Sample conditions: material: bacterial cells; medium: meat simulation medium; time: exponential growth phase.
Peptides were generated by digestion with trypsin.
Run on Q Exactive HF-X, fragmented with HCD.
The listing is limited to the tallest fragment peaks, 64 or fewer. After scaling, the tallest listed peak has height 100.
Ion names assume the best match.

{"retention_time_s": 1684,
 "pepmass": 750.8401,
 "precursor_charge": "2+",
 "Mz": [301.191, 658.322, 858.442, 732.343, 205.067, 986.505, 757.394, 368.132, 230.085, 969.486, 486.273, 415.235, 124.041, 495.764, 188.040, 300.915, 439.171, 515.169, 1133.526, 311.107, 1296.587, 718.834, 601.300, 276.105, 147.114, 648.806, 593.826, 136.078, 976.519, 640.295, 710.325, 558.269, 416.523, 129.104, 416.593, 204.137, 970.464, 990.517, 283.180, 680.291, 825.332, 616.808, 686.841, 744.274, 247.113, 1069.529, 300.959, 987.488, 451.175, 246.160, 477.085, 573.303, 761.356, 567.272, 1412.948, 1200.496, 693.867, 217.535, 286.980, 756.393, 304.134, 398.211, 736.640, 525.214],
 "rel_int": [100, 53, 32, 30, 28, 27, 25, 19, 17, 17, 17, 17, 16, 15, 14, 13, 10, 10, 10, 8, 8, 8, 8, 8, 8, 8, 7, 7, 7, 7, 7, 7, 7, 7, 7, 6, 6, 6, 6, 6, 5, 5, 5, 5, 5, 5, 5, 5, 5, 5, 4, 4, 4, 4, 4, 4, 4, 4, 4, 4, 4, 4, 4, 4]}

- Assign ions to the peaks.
  y1-H2O: 129.104
imm(Y): 136.078
y1: 147.114
y2: 204.137
b2: 205.067
M[+15.9949]Q internal: 276.105
y3-H2O: 283.180
y3: 301.191
b3-CH4SO: 304.134
M[+15.9949]Y internal: 311.107
b3: 368.132
y4-NH3: 398.211
y4: 415.235
YM[+15.9949]Q internal: 439.171
y5: 486.273
b4: 515.169
y11-H2O++: 558.269
y11++: 567.272
y6: 601.300
y12-CH4SO++: 616.808
y12-NH3++: 640.295
y12++: 648.806
y7: 658.322
parent-CH4SO++: 718.834
b6: 744.274
y8: 757.394
b7-H2O: 825.332
y9: 858.442
y10: 986.505

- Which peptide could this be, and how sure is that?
  GM[+15.9949]YM[+15.9949]QTVGDANPGK
How sure: confident

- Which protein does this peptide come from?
  Malonyl CoA-acyl carrier protein transacylase (KII88_02125, A0AB35FY53, Leuconostoc gelidum), residues 114 to 127; it is shared, with other genes numbering 1.

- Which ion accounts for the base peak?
  What appears at m/z 301.191 is y3, namely the last 3 residues (PGK), charge 1+.

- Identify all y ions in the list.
  y1, y2, y3, y4, y5, y6, y7, y8, y9, y10, y11 and y12.